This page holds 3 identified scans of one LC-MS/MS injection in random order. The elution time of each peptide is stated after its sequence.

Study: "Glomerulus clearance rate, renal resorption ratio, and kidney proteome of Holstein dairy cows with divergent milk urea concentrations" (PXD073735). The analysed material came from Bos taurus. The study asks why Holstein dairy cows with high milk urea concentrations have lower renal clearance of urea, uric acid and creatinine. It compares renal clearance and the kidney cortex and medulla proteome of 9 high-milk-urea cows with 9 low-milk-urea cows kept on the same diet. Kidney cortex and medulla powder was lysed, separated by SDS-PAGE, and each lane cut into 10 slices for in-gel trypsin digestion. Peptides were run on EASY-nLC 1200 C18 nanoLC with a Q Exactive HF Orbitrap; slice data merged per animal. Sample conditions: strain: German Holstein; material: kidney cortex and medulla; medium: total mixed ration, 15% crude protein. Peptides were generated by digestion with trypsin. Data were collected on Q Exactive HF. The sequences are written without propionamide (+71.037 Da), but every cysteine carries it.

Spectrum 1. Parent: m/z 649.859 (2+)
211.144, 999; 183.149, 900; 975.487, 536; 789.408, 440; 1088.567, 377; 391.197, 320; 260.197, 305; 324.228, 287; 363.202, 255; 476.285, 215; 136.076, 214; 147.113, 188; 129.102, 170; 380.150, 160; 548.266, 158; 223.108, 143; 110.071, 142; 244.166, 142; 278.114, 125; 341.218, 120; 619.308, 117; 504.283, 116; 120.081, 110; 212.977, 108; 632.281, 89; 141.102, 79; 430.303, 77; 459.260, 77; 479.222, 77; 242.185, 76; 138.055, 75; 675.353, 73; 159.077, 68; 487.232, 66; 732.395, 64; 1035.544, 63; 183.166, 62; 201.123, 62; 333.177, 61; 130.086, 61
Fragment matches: y(1) = 147.11, y(3) = 333.18, y(5) = 548.27, y(6) = 619.31, y(7) = 732.40, y(8) = 789.41, y(9) = 975.49, y(10) = 1088.57, b(2) = 211.14, b(3) = 324.23, y(1)-18 = 129.10, y(1)-17 = 130.09, a(2) = 183.15, int(AS) = 159.08
Likeliest peptide: PIIWGLASQGEK
How sure: secure, 99%
Elution time: 69.5 minutes

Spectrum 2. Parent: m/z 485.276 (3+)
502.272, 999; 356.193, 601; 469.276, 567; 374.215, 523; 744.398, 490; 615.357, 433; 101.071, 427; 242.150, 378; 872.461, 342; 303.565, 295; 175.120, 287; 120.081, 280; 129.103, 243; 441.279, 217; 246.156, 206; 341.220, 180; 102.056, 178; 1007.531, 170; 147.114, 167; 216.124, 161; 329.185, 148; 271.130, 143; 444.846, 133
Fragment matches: y(1) = 175.12, y(2) = 246.16, y(3) = 374.22, y(4) = 502.27, y(5) = 615.36, y(6) = 744.40, y(7) = 872.46, b(2) = 242.15, b(3) = 356.19, b(4) = 469.28, a(4) = 441.28, int(NLI) = 341.22, imm. Q = 101.07, imm. E = 102.06
Likeliest peptide: LQNLIQELQQAR
How sure: secure, 99%
Elution time: 82.6 minutes

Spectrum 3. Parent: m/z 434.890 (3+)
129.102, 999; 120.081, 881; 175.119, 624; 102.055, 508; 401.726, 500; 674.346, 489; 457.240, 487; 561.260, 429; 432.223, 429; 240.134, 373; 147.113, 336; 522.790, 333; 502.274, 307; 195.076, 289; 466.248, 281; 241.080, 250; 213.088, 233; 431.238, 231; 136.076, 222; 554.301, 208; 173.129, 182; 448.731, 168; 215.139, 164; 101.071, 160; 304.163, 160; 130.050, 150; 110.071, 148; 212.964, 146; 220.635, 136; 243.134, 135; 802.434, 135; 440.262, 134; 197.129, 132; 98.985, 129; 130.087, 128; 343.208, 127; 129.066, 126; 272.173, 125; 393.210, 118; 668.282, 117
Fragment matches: y(1) = 175.12, y(2) = 304.16, y(3) = 432.22, y(4) = 561.26, y(5) = 674.35, y(6)^2 = 401.73, y(7)^2 = 466.25, y(8)^2 = 522.79, y(6)-17^2 = 393.21, y(7)-18^2 = 457.24, b(2)-18 = 241.08, a(1) = 102.06, int(EL-28) = 215.14, int(EL) = 243.13, imm. Q = 101.07
Likeliest peptide: EELEKLEQER
How sure: secure, 99%
Elution time: 36.1 minutes